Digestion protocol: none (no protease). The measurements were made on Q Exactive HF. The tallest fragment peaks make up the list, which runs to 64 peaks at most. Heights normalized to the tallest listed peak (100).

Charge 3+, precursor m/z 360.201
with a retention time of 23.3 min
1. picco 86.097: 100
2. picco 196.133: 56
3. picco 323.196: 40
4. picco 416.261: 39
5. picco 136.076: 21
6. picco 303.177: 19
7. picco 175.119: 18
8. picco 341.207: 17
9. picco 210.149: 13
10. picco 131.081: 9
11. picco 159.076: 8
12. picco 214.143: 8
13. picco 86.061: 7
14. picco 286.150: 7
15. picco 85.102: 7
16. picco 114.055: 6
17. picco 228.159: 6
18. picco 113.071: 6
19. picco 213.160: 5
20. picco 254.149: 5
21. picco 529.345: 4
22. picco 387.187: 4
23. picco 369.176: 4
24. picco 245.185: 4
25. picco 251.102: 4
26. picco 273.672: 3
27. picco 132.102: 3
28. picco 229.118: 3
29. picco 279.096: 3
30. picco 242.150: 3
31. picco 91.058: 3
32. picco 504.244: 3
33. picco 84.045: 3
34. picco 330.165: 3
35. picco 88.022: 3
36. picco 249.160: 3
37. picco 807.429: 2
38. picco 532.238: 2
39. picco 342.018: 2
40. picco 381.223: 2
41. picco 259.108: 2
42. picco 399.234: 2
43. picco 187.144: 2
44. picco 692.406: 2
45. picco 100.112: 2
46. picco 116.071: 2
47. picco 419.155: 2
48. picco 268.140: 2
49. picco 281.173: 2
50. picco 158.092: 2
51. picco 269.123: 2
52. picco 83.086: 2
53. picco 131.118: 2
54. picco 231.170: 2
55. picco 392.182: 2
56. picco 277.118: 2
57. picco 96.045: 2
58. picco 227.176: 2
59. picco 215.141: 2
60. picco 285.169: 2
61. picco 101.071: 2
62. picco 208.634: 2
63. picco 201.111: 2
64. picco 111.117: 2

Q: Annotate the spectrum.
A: 84.045 (imm Q-NH3), 86.097 (imm L/I), 101.071 (imm Q), 131.081 (a2), 136.076 (imm Y), 158.092 (y1-NH3), 159.076 (b2), 175.119 (y1), 208.634 (y3++), 227.176 (internal IL), 229.118 (internal LD), 242.150 (internal LQ), 251.102 (internal DY-CO), 254.149 (b3-H2O), 279.096 (internal DY), 285.169 (y2-H2O), 286.150 (y2-NH3), 303.177 (y2), 330.165 (internal TLD), 369.176 (b4-H2O), 387.187 (b4), 392.182 (internal LDY), 399.234 (y3-NH3), 416.261 (y3), 529.345 (y4), 532.238 (b5-H2O), 692.406 (y5), 807.429 (y6)

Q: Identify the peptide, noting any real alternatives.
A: GTLDYILQR
Confidence: almost certain, 99%
Could also be: -

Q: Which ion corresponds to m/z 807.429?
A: Peak m/z 807.429 -> y6: the last 6 residues (DYILQR), charge 1+.